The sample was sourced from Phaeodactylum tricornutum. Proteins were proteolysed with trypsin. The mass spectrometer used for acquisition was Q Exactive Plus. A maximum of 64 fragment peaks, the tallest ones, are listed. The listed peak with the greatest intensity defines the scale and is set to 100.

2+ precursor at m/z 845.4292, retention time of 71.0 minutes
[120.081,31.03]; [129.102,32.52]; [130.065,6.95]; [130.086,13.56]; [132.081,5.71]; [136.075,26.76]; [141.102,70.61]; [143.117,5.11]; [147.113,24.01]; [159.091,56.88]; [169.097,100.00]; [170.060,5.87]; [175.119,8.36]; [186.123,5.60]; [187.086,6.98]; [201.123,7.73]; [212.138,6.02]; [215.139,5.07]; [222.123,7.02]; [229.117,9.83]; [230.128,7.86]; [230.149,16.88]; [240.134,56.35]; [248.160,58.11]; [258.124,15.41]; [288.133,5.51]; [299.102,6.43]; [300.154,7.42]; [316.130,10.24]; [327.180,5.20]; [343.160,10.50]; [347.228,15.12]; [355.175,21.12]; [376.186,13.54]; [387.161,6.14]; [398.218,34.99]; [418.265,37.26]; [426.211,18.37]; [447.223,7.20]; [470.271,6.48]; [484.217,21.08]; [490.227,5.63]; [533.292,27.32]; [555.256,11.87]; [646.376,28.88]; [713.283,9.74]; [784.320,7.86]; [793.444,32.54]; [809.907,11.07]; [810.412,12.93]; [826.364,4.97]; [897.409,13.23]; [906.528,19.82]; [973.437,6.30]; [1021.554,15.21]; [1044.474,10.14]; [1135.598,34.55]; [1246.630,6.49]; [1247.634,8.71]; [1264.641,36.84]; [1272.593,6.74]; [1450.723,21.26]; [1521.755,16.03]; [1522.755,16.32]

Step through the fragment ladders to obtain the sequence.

The precursor ion at m/z 845.4292 carries charge 2+, so its neutral mass is 1688.844 Da.

y ions read from the C-terminal end; the starting point is water plus a proton (19.018):
y1 147.113: +128.095 = K
y2 248.160: +101.047 = T
y3 347.228: +99.068 = V
y4 418.265: +71.037 = A
y5 533.292: +115.027 = D
y6 646.376: +113.084 = L/I
y7 793.444: +147.068 = F
y8 906.528: +113.084 = L/I
y9 1021.554: +115.026 = D
y10 1135.598: +114.044 = N
y11 1264.641: +129.043 = E
y12 1450.723: +186.082 = W
y13 1521.755: +71.032 = A
Step from the final y ion to the whole peptide (MH+): 168.10 = a mass that would fit A + P

The b ions, taken from the N-terminus, build up from a proton (1.007):
b2 169.097: +168.090 = a mass that would fit A + P
b3 240.134: +71.037 = A
b4 426.211: +186.077 = W
b5 555.256: +129.045 = E
b7 784.320: +229.064 = a mass that would fit D + N
b8 897.409: +113.089 = L/I
b9 1044.474: +147.065 = F
b11 1272.593: +228.119 = a mass that would fit D + L/I, or E + V

These steps get as far as [168.090]AWENDLFLDAVTK, leaving the gaps open. I and L are not distinguished.

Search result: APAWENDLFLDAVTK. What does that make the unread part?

The gap of 168.090 is AP, calculated 168.090.
Whole peptide: calculated 1688.841 Da, measured 1688.844.

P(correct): 99%
Matched peaks:
y_1 147.113
y_2 248.160
y_3 347.228
y_4 418.265
y_5 533.292
y_6 646.376
y_7 793.444
y_8 906.528
y_9 1021.554
y_10 1135.598
y_11 1264.641
y_12 1450.723
y_13 1521.755
y_14++ 809.907
b_2 169.097
b_3 240.134
b_4 426.211
b_5 555.256
b_7 784.320
b_8 897.409
b_9 1044.474
b_11 1272.593
y_1-H2O 129.102
y_1-NH3 130.086
y_2-H2O 230.149
y_11-H2O 1246.630
b_3-H2O 222.123
a_2 141.102
a_3 212.138
a_4 398.218
internal VT 201.123
internal DL 229.117
internal AW-CO 230.128
internal AW 258.124
internal WE-CO 288.133
internal LDA 300.154
internal WE 316.130
internal NDL 343.160
internal PAW 355.175
internal DLF 376.186
internal FLDA 447.223
internal PAWE 484.217
internal NDLF 490.227
internal PAWEND 713.283
F immonium 120.081
W immonium 159.091
y_14++ iso1 810.412
y_11-H2O iso1 1247.634
y_13 iso1 1522.755